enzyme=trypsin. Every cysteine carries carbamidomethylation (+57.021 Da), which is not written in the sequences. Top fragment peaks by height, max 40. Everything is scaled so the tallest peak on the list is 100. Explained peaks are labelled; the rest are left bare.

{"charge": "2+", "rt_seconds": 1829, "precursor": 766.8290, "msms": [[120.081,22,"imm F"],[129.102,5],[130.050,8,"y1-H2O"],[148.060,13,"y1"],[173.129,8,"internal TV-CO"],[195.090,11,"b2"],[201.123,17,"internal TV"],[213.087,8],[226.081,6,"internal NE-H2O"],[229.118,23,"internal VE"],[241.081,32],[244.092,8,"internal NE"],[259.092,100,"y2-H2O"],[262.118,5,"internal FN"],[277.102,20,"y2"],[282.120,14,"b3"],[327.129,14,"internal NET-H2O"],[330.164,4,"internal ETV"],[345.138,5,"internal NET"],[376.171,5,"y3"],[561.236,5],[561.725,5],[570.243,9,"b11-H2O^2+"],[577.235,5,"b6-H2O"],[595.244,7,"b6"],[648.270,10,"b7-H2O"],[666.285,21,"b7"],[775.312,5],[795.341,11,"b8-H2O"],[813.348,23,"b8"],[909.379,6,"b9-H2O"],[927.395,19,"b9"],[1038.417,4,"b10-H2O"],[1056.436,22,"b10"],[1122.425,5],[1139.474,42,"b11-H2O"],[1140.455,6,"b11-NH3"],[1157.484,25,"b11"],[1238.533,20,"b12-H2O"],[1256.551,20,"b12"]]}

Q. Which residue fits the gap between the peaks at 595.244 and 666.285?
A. They sit 71.041 apart, and that matches alanine (A) (residue mass 71.037).

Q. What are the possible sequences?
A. GHSPSEAFNETVEE
Probability: 0.99

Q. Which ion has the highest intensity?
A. That peak, m/z 259.092, is y2-H2O: the last 2 residues (EE), charge 1+ after loss of water.

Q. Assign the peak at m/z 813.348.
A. m/z 813.348 is due to b8, that is, the first 8 residues (GHSPSEAF), charge 1+.